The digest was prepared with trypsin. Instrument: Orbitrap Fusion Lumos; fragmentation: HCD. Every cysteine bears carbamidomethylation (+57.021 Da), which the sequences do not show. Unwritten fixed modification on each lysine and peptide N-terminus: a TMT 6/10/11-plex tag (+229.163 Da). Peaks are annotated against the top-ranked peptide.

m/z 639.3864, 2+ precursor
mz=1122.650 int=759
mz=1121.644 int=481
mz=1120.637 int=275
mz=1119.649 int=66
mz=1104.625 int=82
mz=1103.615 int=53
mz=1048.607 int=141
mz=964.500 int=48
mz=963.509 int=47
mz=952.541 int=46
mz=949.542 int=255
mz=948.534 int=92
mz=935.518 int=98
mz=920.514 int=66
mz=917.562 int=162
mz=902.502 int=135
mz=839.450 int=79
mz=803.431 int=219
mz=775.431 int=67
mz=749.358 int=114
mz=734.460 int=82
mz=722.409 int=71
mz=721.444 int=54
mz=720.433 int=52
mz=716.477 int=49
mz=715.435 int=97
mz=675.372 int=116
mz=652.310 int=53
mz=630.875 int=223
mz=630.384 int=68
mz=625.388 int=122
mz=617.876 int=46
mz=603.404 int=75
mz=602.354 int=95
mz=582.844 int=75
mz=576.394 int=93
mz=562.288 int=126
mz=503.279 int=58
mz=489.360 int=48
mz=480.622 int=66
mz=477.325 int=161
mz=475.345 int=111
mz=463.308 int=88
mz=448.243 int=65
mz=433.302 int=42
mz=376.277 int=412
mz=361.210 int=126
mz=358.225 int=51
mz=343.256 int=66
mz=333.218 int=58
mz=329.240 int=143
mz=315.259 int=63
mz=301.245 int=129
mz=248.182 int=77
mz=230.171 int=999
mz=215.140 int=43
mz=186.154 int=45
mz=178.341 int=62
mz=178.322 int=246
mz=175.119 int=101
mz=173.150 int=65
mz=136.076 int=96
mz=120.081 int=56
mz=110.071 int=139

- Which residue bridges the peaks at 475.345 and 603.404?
  Observed difference: 128.059. Matching residue: glutamine (Q). Residue mass: 128.059.

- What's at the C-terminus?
  Residue: lysine (K).

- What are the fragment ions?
  whole tag 230.171 | y1 376.277 | p-NH3++ 630.875 | b5 803.431 | y6 917.562 | b6 902.502 | b3 562.288 | b1 361.210 | b4 675.372 | y2 475.345 | y3 603.404 | p-H2O++ 630.384 | a5 775.431 | b2 448.243 | a1 333.218

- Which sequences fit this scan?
  MSNLQVK (high)